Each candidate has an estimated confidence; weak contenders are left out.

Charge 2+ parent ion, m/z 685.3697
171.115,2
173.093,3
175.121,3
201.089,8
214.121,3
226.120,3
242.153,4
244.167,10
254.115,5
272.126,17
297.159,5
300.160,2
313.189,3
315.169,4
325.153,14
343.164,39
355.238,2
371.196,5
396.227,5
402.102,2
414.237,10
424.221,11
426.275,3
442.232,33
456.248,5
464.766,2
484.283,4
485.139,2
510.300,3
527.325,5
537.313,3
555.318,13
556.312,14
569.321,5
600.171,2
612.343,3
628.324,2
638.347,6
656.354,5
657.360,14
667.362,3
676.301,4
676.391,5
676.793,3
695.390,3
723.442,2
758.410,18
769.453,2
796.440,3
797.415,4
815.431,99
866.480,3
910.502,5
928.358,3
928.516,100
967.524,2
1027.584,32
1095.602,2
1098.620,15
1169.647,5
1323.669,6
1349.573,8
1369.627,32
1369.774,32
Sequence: EAAAVLGTTPSGAPK, 99%
Elemental formula: C59H100N16O21
Calculated mass: 1368.7249 Da
Mass error: -0.0 ppm
Intensity explained: 75%
Bond coverage: 9 of 14
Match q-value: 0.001
Measured neutral mass: 1368.725 Da
Order taken from the database: E1-A2, P10-A13, P14-K15
Peak annotations:
- 244.167: y2
- 556.312: y6
- 657.360: y7
- 758.410: y8
- 815.431: y9
- 928.516: y10
- 464.766: y10^2+
- 1027.584: y11
- 1098.620: y12
- 201.089: b2
- 272.126: b3
- 343.164: b4
- 442.232: b5
- 555.318: b6
- 612.343: b7
- 371.196: y8-NH3^2+
- 797.415: y9-H2O
- 910.502: y10-H2O
- 456.248: y10-NH3^2+
- 254.115: b3-H2O
- 325.153: b4-H2O
- 424.221: b5-H2O
- 173.093: a2
- 315.169: a4
- 414.237: a5
- 527.325: a6
- 171.115: internal AV
- 214.121: internal AAA
- 226.120: internal GAP
- 242.153: internal AAV
- 300.160: internal TTP
- 313.189: internal AAAV
- 355.238: internal AAVL

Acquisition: The biological source of the sample is Diplonema papillatum. The proteins were cleaved with trypsin. The peptides were measured on LTQ Orbitrap Elite. Note that fragments of known charge are reported as if singly charged.